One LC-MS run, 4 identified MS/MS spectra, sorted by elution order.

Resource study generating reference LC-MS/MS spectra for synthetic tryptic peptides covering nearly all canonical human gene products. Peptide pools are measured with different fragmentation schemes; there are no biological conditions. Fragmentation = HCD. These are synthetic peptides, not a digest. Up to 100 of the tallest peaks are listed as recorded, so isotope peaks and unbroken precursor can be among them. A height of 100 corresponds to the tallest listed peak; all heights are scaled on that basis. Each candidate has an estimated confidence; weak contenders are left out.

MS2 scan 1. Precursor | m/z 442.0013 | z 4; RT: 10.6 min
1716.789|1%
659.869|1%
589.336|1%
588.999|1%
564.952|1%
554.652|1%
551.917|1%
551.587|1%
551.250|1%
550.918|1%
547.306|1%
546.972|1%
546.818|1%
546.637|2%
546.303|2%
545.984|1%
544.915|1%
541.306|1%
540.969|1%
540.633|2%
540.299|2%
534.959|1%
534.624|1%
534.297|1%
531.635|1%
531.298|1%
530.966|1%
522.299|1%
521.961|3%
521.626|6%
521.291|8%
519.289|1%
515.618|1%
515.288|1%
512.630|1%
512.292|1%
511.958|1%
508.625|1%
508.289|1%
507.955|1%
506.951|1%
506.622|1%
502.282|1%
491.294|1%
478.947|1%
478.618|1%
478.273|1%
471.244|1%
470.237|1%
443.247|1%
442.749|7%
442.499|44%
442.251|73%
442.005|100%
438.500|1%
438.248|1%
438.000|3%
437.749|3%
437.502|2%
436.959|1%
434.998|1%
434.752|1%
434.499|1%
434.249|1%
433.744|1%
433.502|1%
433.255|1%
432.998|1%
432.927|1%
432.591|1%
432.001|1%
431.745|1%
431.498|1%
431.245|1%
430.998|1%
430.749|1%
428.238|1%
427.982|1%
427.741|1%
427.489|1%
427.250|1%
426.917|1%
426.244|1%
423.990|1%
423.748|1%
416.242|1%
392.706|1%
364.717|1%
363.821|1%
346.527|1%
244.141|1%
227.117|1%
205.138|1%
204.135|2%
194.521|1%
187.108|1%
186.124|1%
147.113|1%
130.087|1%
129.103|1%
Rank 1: SRPETGRPRPKGLEGK (0.90)
PTMs: none; Chemical formula: C74H129N27O23
Fragment ions: {"129.103": "y(1)-H2O", "130.087": "y(1)-NH3", "147.113": "y(1)", "186.124": "y(2)-H2O", "187.108": "y(2)-NH3", "204.135": "y(2)", "205.138": "y(2) isotope", "227.117": "b(2)-NH3", "244.141": "b(2)", "346.527": "b(9)+++", "364.717": "y(7)++", "392.706": "b(7)++", "432.591": "y(12)+++", "432.927": "y(12)+++ isotope", "437.502": "precursor-H2O++++", "437.749": "precursor-NH3++++", "438.000": "precursor-NH3++++ isotope", "438.248": "precursor-NH3++++ 2nd isotope", "438.500": "precursor-NH3++++ 3rd isotope", "442.005": "precursor++++", "442.251": "precursor++++ isotope", "442.499": "precursor++++ 2nd isotope", "442.749": "precursor++++ 3rd isotope", "470.237": "b(4)", "471.244": "b(4) isotope", "478.273": "b(13)+++", "491.294": "y(9)++", "507.955": "y(14)+++", "508.289": "y(14)+++ isotope", "508.625": "y(14)+++ 2nd isotope", "519.289": "b(9)++", "521.291": "b(14)+++", "521.626": "b(14)+++ isotope", "521.961": "b(14)+++ 2nd isotope", "522.299": "b(14)+++ 3rd isotope", "540.299": "b(15)+++", "540.633": "b(15)+++ isotope", "540.969": "b(15)+++ 2nd isotope", "541.306": "b(15)+++ 3rd isotope", "588.999": "precursor+++", "589.336": "precursor+++ isotope"}

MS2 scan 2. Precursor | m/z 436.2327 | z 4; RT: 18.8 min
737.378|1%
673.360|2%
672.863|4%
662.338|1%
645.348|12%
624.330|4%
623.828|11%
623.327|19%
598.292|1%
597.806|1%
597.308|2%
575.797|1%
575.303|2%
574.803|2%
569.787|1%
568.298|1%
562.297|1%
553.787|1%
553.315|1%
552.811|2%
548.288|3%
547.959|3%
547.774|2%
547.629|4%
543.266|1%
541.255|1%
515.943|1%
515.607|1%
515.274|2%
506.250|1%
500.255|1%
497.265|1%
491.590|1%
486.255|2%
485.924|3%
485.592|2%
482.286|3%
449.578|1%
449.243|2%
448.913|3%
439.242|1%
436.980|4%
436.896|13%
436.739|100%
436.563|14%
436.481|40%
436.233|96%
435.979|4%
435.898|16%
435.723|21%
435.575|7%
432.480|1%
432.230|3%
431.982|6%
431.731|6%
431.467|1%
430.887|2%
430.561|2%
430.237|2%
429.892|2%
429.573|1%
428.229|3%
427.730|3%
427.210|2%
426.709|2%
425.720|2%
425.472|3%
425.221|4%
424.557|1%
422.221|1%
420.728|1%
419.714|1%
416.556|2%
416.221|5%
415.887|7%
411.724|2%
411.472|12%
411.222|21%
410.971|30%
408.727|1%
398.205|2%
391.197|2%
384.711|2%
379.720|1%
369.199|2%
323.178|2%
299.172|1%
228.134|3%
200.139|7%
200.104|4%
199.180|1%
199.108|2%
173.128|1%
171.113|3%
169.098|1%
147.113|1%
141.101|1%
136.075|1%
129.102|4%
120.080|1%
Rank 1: TPAQVPGVDRQPPHSR (0.99)
PTMs: none; Chemical formula: C74H120N26O23
Fragment ions: {"171.113": "a(2)", "199.108": "b(2)", "299.172": "AQV internal", "398.205": "b(4)", "410.971": "y(15)++++", "411.222": "y(15)++++ isotope", "411.472": "y(15)++++ 2nd isotope", "411.724": "y(15)++++ 3rd isotope", "415.887": "y(11)+++", "416.221": "y(11)+++ isotope", "416.556": "y(11)+++ 2nd isotope", "428.229": "GVDR internal", "430.237": "y(7)-H2O++", "431.731": "precursor-H2O++++", "431.982": "precursor-NH3++++", "432.230": "precursor-NH3++++ isotope", "432.480": "precursor-NH3++++ 2nd isotope", "436.233": "precursor++++", "436.481": "precursor++++ isotope", "439.242": "y(7)++", "448.913": "y(12)+++", "449.243": "y(12)+++ isotope", "449.578": "y(12)+++ 2nd isotope", "491.590": "y(13)+++", "497.265": "b(5)", "515.274": "y(14)+++", "515.607": "y(14)+++ isotope", "515.943": "y(14)+++ 2nd isotope", "547.629": "y(15)+++", "547.959": "y(15)+++ isotope", "574.803": "y(10)++", "575.303": "y(10)++ isotope", "623.327": "y(11)++", "623.828": "y(11)++ isotope", "624.330": "y(11)++ 2nd isotope", "672.863": "y(12)++", "673.360": "y(12)++ isotope"}

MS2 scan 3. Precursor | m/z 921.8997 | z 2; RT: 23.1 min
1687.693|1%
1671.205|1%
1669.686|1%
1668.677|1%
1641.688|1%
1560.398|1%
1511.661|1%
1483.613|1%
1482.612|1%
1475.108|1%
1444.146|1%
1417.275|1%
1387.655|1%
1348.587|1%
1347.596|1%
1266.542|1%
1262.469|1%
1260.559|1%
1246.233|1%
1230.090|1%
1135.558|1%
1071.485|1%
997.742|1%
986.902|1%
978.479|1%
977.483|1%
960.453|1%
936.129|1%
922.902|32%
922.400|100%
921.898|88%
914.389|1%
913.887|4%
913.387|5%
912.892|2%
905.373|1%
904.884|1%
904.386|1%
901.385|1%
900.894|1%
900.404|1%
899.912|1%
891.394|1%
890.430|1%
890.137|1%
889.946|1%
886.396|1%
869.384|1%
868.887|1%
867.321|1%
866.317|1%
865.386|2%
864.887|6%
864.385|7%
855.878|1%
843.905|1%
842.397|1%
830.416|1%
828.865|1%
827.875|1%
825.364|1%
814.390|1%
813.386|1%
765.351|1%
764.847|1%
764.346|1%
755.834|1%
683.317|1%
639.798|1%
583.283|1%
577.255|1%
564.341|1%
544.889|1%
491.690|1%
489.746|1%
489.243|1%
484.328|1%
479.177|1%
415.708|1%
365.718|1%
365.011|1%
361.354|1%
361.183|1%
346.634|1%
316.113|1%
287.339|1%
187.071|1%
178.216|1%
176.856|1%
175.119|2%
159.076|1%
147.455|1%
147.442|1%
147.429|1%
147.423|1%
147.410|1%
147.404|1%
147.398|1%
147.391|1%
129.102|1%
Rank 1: DAEYSGNEFPRSEGER (0.99)
PTMs: none; Chemical formula: C76H111N23O31
Fragment ions: {"159.076": "a(2)", "175.119": "y(1)", "187.071": "b(2)", "316.113": "b(3)", "361.183": "y(3)", "479.177": "b(4)", "489.243": "y(8)++", "489.746": "y(8)++ isotope", "577.255": "y(5)", "755.834": "y(13)-NH3++", "764.346": "y(13)++", "764.847": "y(13)++ isotope", "765.351": "y(13)++ 2nd isotope", "813.386": "y(7)-NH3", "814.390": "y(7)-NH3 isotope", "828.865": "y(14)++", "830.416": "y(7)", "855.878": "y(15)-NH3++", "864.385": "y(15)++", "864.887": "y(15)++ isotope", "865.386": "y(15)++ 2nd isotope", "866.317": "b(8)", "867.321": "b(8) isotope", "912.892": "precursor-H2O++", "913.387": "precursor-NH3++", "913.887": "precursor-NH3++ isotope", "914.389": "precursor-NH3++ 2nd isotope", "921.898": "precursor++", "922.400": "precursor++ isotope", "922.902": "precursor++ 2nd isotope", "960.453": "y(8)-NH3", "977.483": "y(8)", "978.479": "y(8) isotope", "1260.559": "y(11)-NH3", "1266.542": "b(11)", "1347.596": "y(12)-NH3", "1482.612": "b(13)", "1483.613": "b(13) isotope", "1668.677": "b(15)", "1669.686": "b(15) isotope"}

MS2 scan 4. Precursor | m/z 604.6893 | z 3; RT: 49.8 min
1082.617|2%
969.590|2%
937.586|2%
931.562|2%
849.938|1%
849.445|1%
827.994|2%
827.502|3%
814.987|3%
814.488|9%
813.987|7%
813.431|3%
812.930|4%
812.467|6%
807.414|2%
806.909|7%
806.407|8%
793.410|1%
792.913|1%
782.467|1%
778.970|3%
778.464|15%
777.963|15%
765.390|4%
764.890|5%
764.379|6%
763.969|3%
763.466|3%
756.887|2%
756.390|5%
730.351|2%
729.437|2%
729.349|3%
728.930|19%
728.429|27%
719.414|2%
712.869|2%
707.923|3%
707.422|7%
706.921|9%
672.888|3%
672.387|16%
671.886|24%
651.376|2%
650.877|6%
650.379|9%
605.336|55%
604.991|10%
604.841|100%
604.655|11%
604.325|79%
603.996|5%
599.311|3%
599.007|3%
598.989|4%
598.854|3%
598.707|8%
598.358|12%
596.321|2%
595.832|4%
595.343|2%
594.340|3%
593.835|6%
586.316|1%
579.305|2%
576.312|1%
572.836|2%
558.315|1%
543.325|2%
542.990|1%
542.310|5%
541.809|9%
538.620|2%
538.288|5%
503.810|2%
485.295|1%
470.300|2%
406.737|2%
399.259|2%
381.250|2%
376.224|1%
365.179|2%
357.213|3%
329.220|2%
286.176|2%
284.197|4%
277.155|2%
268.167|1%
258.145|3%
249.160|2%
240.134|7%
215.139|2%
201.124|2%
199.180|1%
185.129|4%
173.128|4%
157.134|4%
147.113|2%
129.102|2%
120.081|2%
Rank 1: ASVVLFLPNPRPNIFK (0.99)
PTMs: none; Chemical formula: C87H138N22O20
Fragment ions: {"120.081": "immonium F", "129.102": "y(1)-H2O", "147.113": "y(1)", "240.134": "b(3)-H2O", "258.145": "b(3)", "268.167": "SVV-H2O internal", "277.155": "y(2)-NH3", "286.176": "SVV internal", "329.220": "a(4)", "357.213": "b(4)", "399.259": "SVVL internal", "470.300": "b(5)", "541.809": "y(9)++", "542.310": "y(9)++ isotope", "671.886": "y(11)++", "672.387": "y(11)++ isotope", "672.888": "y(11)++ 2nd isotope", "728.429": "y(12)++", "728.930": "y(12)++ isotope", "729.437": "y(12)++ 2nd isotope", "777.963": "y(13)++", "778.464": "y(13)++ isotope", "778.970": "y(13)++ 2nd isotope", "827.502": "b(8)", "1082.617": "y(9)"}